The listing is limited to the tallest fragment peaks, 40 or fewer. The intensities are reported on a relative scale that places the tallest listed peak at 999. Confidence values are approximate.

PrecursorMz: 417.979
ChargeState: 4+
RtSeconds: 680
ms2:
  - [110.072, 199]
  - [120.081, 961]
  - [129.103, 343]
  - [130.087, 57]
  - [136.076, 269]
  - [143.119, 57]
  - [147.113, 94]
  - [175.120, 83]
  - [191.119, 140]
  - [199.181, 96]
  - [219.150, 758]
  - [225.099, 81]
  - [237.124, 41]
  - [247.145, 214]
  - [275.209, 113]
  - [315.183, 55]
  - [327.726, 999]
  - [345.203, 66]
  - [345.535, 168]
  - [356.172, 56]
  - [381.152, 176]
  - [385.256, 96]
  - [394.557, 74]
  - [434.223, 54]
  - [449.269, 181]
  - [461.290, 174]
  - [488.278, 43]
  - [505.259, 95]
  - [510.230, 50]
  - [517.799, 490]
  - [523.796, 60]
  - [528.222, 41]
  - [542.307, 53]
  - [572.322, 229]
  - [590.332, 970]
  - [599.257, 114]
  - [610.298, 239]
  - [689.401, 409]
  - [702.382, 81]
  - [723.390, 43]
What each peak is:
110.072: imm(H)
505.259: y4+
175.120: y1+
225.099: b2+
523.796: y9++
434.223: y3+
510.230: b5+
488.278: y8++
Best match: SHAVDLAKDKVAMQR - 90%
Modifications: none; Elemental formula: C70H121N23O22S; Theoretical neutral mass: 1667.8777 Da; Intensity explained: 8%; Species: Acididesulfobacillus acetoxydans; Precursor neutral mass: 1667.887 Da; Residues whose order the peaks leave open: S1-H2, A3-D5, K8-V11, M13-Q14

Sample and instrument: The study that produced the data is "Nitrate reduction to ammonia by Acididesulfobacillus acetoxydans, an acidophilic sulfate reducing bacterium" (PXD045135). Sample species: Acididesulfobacillus acetoxydans. Conditions of this sample: strain: DSM 29876; material: cells; medium: anoxic basal medium with glycerol and yeast extract; time: mid-exponential phase; treatment: nitrate as electron acceptor (20 mM nitrate). Digestion was done with trypsin. Precursors were fragmented using HCD; instrument: Orbitrap Exploris 480.